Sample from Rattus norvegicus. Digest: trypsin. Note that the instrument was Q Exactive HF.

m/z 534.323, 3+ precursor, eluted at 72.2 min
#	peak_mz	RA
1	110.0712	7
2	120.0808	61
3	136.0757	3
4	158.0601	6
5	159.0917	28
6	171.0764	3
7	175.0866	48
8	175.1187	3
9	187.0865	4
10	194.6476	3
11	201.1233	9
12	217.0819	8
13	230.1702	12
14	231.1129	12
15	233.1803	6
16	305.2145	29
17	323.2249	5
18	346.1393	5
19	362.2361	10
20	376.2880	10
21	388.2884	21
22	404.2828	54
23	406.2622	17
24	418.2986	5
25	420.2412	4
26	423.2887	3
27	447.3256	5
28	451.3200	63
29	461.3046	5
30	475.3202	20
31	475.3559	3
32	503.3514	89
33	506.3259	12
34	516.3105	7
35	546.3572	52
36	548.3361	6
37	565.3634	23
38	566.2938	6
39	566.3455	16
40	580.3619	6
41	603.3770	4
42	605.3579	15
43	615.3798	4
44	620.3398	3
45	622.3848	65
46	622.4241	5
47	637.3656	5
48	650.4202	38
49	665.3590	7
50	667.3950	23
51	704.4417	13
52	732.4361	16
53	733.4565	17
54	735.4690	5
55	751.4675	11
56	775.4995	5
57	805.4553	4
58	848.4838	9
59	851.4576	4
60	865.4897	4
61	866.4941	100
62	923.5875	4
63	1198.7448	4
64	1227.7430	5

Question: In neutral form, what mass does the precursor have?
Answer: Evaluating 3 × (m/z − 1.00728) gives 1599.947 Da.

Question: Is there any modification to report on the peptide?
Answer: Yes. On the peptide: a TMTpro tag on the N-terminus and a TMTpro tag on K9.

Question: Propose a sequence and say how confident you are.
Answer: [TMTpro]-VVFTDLGNK[TMTpro] [confident]

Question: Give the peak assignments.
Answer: 866.4941 is b5, 503.3514 is b2, 622.3848 is y3, 451.3200 is y1, 120.0808 is immonium F, 404.2828 is b1, 650.4202 is b3, 305.2145 is whole tag, 565.3634 is y2, 733.4565 is b4-H2O, 605.3579 is y3-NH3, 751.4675 is b4, 376.2880 is a1, 848.4838 is b5-H2O, 217.0819 is internal-TD, 548.3361 is y2-NH3, 622.4241 is a3, 735.4690 is y4, 475.3559 is a2

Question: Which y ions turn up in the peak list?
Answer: y1, y2, y3 and y4.

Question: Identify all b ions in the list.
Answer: b1, b2, b3, b4 and b5.

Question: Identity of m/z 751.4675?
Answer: The signal at m/z 751.4675 is annotated b4: the first 4 residues (VVFT), charge 1+.

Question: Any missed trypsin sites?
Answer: None were missed.